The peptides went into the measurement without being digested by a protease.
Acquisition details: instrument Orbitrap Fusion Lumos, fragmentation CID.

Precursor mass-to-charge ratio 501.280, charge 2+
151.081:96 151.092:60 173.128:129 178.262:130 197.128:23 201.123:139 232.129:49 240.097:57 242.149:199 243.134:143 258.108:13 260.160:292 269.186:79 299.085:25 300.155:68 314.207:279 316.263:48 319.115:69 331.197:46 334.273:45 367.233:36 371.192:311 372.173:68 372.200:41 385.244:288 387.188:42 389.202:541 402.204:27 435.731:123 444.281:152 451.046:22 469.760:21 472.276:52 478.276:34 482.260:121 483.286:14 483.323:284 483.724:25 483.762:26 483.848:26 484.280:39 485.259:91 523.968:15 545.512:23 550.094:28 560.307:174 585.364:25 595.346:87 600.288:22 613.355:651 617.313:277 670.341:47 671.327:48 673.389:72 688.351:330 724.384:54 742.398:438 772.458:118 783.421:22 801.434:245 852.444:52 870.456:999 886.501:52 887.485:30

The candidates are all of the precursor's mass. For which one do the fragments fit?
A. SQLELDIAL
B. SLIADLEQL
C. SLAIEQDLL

B
Ion types: b and y; matched: 2 for A, 11 for B and 5 for C.

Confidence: very high
Assignments: 260.160 (y2) | 389.202 (y3) | 617.313 (y5) | 688.351 (y6) | 801.434 (y7) | 201.123 (b2) | 314.207 (b3) | 385.244 (b4) | 613.355 (b6) | 742.398 (b7) | 870.456 (b8) | 242.149 (y2-H2O) | 243.134 (y2-NH3) | 371.192 (y3-H2O) | 372.173 (y3-NH3) | 484.280 (y4-H2O) | 485.259 (y4-NH3) | 600.288 (y5-NH3) | 670.341 (y6-H2O) | 671.327 (y6-NH3) | 783.421 (y7-H2O) | 367.233 (b4-H2O) | 482.260 (b5-H2O) | 595.346 (b6-H2O) | 724.384 (b7-H2O) | 852.444 (b8-H2O) | 173.128 (a2) | 585.364 (a6) | 240.097 (internal EQ-H2O) | 258.108 (internal EQ) | 300.155 (internal IAD)